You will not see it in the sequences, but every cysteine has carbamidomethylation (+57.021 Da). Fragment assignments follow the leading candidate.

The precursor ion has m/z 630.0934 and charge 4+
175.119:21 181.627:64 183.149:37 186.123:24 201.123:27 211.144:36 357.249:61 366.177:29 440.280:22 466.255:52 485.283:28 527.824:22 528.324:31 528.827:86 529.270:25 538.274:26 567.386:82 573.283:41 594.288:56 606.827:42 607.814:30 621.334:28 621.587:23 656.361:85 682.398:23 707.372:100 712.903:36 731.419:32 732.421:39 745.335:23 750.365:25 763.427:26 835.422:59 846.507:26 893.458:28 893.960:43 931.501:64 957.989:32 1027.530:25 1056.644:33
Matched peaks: 201.123 [a2] | 357.249 [y3] | 366.177 [b3] | 538.274 [b10-H2O++] | 567.386 [y5] | 594.288 [b5] | 606.827 [y11++] | 656.361 [y12++] | 707.372 [b6] | 712.903 [y13++] | 763.427 [y14++] | 1027.530 [y9]
Best candidate: DIHLDLPSTTLVGKDTEDPLPIK
Certainty: very likely, 90%
Modifications: none; Calculated mass: 2516.3374 Da; Backbone bonds with an ion: 10 of 22; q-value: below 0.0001

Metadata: Derived from Cricetulus griseus. The sample: strain: CHO-K1GS (non-antibody producing); material: cell pellet; medium: CD FortiCHO with 4 mM L-glutamine; treatment: cycloheximide before harvest; dose: 100 µg/ml for 5 min; time: 96 h (exponential phase). Digestion of the proteins employed trypsin. The mass spectrometer used was Orbitrap Eclipse, with HCD as the fragmentation method.